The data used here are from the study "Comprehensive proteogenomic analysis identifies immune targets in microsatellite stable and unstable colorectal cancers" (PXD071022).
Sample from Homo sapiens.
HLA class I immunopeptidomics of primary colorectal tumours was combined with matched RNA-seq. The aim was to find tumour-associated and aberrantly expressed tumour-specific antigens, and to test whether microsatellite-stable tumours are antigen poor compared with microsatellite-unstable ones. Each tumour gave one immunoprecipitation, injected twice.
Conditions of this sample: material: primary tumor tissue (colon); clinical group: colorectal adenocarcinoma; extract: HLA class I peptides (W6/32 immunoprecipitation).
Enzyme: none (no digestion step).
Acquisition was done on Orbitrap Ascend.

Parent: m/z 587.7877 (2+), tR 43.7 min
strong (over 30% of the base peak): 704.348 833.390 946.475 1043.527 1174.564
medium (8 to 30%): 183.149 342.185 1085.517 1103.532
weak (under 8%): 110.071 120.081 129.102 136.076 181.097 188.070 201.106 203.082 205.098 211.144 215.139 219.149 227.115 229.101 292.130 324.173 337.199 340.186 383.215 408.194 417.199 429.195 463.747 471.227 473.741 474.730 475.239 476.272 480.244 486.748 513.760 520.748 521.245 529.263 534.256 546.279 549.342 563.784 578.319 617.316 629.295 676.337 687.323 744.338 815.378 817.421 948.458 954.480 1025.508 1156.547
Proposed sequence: MPLESAYRHA, secure
Mass error: +0.7 ppm
Backbone bonds with an ion: 9 of 9
Precursor neutral mass: 1173.561 Da
Residues the ladder does not order: none
Fragment annotation: 1174.564 is prec, 1043.527 is y9, 833.390 is y7, 704.348 is y6, 946.475 is y8, 342.185 is b3, 183.149 is int. PL-CO, 1085.517 is b9, 617.316 is y5, 546.279 is y4, 473.741 is y8++, 136.076 is Imm-Y, 340.186 is int. PLE, 201.106 is a2, 1025.508 is y9-H2O, 471.227 is b4, 211.144 is int. PL, 815.378 is y7-H2O, 227.115 is y2, 948.458 is b8, 110.071 is Imm-H, 383.215 is y3, 324.173 is b3-H2O, 687.323 is y6-NH3, 408.194 is y7-H2O++, 229.101 is b2, 474.730 is b8++, 629.295 is b6, 417.199 is y7++, 534.256 is b9-H2O++